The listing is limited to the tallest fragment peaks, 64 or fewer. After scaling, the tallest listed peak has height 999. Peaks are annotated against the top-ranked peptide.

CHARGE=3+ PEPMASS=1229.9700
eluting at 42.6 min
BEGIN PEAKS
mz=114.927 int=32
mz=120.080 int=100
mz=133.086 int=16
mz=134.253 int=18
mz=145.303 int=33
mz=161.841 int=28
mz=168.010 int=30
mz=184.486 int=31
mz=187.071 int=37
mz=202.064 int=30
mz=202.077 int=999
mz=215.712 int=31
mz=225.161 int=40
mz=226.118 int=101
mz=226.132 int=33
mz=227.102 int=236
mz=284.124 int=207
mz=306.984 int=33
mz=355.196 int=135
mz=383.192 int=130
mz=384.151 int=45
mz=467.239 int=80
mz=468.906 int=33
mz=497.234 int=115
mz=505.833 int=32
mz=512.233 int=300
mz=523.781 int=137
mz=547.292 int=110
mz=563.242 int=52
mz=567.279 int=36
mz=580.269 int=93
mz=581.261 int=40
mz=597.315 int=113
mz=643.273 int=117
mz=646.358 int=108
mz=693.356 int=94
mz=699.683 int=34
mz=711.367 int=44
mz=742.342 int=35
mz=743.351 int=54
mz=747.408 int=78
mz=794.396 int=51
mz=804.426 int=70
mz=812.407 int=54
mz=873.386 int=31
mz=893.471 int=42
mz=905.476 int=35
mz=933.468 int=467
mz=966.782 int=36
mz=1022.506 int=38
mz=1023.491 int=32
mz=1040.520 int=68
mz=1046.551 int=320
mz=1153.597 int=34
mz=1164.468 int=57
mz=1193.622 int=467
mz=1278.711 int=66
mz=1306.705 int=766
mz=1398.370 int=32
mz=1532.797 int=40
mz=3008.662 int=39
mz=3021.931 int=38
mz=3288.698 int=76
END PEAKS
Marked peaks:
m/z 120.080: imm F
m/z 187.071: GE internal
m/z 226.118: y2-H2O+
m/z 227.102: y2-NH3+
m/z 284.124: PEG internal
m/z 383.192: PEGV internal
m/z 384.151: PGDN internal
m/z 497.234: PGDNL internal
m/z 512.233: PEGVE internal
m/z 547.292: b3+
m/z 643.273: PEGVEM internal
m/z 646.358: b4+
m/z 747.408: b5+
m/z 804.426: b6+
m/z 905.476: a7+
m/z 933.468: b7+
m/z 1046.551: b8+
m/z 1193.622: b9+
m/z 1278.711: a10+
m/z 1306.705: b10+
m/z 1532.797: b12+
Peptide: [TMT6plex]-TTDVTGEIFLPEGVEMVMPGDNLTITVELLQP (prob. 0.90)
Mods: a TMT 6/10/11-plex tag on the N-terminus
Molecular formula: C161[13C]4H268N35[15N]O54S2
Calculated mass: 3686.8878 Da
Precursor error: +0.1 ppm
Bonds covered: 9 of 31
From protein: Elongation factor Tu (tuf, A0A0N0ZV85)
Observed mass: 3686.888 Da

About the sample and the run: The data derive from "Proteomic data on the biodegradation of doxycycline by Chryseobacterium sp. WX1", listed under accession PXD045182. The sample was sourced from Chryseobacterium sp. P567. A doxycycline-degrading bacterium, Chryseobacterium sp. WX1, was studied to understand the molecular basis of doxycycline degradation. Cells were grown in triplicate in degradation medium with or without doxycycline (50 mg/L) for 24 h, and proteomes were compared by TMT-labelled quantitative proteomics, with the pooled TMT sample fractionated into 14 runs. Sample conditions: strain: WX1; material: cells; time: 24 h; medium: doxycycline degradation medium. Proteolysis was carried out with trypsin. The mass spectrometer used was Orbitrap Exploris 480, with HCD as the fragmentation method.